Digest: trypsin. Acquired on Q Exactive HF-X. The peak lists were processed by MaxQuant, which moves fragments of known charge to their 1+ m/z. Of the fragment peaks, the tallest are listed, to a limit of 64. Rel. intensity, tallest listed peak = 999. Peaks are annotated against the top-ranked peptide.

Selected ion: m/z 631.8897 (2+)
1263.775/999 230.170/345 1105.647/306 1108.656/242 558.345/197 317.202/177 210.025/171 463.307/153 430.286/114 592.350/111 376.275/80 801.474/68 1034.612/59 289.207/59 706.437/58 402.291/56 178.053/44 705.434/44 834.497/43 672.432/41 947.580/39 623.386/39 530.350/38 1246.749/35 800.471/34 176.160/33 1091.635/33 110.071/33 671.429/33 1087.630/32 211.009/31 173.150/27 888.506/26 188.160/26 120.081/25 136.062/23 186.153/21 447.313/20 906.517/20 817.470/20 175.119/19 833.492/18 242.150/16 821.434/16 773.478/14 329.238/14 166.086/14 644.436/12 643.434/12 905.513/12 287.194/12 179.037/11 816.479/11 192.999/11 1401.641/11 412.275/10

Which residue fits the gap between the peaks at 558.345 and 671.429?
The difference is 113.084, which corresponds to leucine or isoleucine (L/I), residue mass 113.084.

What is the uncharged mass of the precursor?
Applying (m/z − 1.00728) × 2 yields 1261.765 Da.

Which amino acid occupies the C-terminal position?
Residue: lysine (K).

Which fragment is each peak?
y1 +K[TMT6plex] (376.275), y2 +S (463.307), y3 +E (592.350), y4 +L (705.434), y5 +Q (833.492), b1 +[TMT6plex]-S (317.202), b2 +L (430.286), b3 +Q (558.345), b4 +L (671.429), b5 +E (800.471), b2-H2O (412.275), a1 (289.207), a2 (402.291), a3 (530.350), a4 (643.434), tag ion (230.170)

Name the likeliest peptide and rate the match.
[TMT6plex]-SLQLESK[TMT6plex] (probable, 85%) or [TMT6plex]-SIQLESK[TMT6plex] (unlikely, 15%)
Leucine and isoleucine cannot be told apart here.